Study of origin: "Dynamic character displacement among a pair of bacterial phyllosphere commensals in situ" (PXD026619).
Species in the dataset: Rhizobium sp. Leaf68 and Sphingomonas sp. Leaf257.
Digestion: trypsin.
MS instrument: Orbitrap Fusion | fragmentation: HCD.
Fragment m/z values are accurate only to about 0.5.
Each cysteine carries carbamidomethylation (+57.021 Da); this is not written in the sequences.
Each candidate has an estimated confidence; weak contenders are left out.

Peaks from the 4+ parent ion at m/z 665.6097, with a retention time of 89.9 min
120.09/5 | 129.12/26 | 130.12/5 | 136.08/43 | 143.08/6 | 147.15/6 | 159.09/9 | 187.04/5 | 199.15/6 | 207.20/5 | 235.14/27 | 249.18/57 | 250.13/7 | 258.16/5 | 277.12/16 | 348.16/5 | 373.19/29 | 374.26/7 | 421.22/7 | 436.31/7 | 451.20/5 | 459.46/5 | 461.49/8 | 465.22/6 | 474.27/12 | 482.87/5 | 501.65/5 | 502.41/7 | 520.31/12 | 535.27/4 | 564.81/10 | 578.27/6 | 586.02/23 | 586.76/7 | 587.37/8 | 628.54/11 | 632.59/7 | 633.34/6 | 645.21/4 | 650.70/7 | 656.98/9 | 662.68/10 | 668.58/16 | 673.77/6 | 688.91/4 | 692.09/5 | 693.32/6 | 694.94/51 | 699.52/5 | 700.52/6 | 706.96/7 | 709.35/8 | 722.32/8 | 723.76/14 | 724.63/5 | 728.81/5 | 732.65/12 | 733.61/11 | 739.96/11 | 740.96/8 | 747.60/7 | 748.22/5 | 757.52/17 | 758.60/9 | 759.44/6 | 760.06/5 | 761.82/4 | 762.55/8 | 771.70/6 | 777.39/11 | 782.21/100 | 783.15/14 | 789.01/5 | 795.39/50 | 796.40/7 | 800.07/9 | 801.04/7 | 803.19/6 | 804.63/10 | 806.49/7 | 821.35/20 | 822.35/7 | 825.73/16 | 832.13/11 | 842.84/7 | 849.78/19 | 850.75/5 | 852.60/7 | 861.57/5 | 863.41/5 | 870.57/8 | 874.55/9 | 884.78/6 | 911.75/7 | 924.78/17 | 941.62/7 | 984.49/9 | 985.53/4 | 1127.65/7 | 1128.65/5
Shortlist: {"LYADDPHWVPPLKGEALGLITPEK": "moderate, 70%", "LYADDPHWVPPLKGEALGLLTPEK": "very low, 25%"}
The I/L forms fit the peaks equally well.
Observed mass: 2658.410 Da
Fragment annotation, assuming the first:
- y1, 147.15
- y3, 373.19
- y4, 474.27
- y5, 587.37
- y6, 700.52
- y7, 757.52
- y8, 870.57
- y9, 941.62
- y11, 1127.65
- y12++, 628.54
- y15++, 782.21
- y17++, 924.78
- y18+++, 662.68
- y19+++, 694.94
- y23+++, 849.78
- b2, 277.12
- b3, 348.16
- b5, 578.27
- y1-H2O, 129.12
- y2-H2O, 258.16
- a2, 249.18
- b14++ or y22+++, 795.39
- immonium Y, 136.08
- immonium W, 159.09
- y3 13C, 374.26
- y7 13C, 758.60
- y11 13C, 1128.65